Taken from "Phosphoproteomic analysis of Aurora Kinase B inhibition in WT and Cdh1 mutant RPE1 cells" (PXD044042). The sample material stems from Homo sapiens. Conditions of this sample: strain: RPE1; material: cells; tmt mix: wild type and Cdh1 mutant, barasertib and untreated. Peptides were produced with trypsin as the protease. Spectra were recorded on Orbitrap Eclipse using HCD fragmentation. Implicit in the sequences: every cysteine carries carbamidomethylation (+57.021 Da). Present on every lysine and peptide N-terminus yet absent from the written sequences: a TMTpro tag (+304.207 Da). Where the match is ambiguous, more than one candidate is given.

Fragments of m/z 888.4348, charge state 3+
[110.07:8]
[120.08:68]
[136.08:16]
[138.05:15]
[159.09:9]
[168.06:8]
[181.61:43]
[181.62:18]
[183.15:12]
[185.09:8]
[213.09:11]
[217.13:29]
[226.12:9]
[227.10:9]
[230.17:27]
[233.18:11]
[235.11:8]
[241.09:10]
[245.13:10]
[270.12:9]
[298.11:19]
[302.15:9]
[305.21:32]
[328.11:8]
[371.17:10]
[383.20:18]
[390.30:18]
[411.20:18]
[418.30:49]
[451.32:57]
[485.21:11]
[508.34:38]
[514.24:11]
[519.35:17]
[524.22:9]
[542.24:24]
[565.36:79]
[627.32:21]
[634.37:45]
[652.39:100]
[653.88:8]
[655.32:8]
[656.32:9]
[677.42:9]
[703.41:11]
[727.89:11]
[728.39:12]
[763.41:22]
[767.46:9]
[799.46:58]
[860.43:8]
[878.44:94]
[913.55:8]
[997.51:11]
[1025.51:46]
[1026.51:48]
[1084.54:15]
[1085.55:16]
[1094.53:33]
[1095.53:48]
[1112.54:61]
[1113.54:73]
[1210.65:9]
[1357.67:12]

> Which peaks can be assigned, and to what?
- 451.32: y1+ +K
- 508.34: y2+ +G
- 565.36: y3+ +G
- 652.39: y4+ +S
- 799.46: y5+ +F
- 418.30: b1+ +L
- 519.35: b2+ +T
- 634.37: b3+ +D
- 763.41: b4+ +E
- 878.44: b5+ +D
- 1025.51: b6+ +F
- 1112.54: b7+ +S
- 860.43: b5-H2O+
- 1094.53: b7-H2O+
- 390.30: a1+
- 997.51: a6+
- 1084.54: a7+
- 185.09: internal SP
- 217.13: internal PF-CO
- 235.11: internal FS
- 245.13: internal PF
- 302.15: internal PFG
- 120.08: immonium F
- 305.21: intact tag
- 1026.51: b6+ isotope
- 1085.55: a7+ isotope
- 1113.54: b7+ isotope

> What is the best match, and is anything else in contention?
LTDEDFSPFGS[+79.9663]GGGLFSGGK
ID confidence: good

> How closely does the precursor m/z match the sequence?
The m/z calculates to 888.4344, so the error is +0.5 ppm.